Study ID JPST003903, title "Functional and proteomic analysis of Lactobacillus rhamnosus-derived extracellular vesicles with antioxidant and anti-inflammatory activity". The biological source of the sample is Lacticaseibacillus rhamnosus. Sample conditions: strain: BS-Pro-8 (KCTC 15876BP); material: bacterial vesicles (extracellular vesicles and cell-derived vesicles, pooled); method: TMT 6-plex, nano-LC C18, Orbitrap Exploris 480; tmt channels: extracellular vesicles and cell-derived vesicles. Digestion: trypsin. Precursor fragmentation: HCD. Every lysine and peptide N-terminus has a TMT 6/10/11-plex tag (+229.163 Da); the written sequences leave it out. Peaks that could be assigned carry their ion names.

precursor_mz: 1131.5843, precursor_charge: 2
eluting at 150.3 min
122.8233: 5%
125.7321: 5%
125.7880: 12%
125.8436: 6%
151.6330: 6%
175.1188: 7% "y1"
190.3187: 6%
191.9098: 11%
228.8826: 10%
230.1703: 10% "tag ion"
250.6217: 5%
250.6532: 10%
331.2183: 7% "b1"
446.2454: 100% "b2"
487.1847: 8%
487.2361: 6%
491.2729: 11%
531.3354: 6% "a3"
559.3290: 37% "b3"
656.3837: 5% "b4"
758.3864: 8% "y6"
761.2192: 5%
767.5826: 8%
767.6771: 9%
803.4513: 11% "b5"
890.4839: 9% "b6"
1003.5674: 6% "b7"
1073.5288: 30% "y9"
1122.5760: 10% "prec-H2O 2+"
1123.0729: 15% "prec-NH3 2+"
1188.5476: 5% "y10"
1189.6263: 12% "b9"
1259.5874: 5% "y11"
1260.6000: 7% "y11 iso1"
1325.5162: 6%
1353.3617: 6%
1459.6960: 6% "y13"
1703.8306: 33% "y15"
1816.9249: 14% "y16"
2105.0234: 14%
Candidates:
* TDLPFSLADSVEYLGSYR, very high
Modified residues: only the fixed ones
Chemical formula: C100[13C]4H157N22[15N]O33
Mass error: +5.4 ppm
Explained intensity: 70%
Backbone bonds with an ion: 11 of 17
Protein: Galactofuranosyltransferase (E6L36_09460, A0A508YXQ4)
Stretches of unproven order: S10-E12, Y13-Y17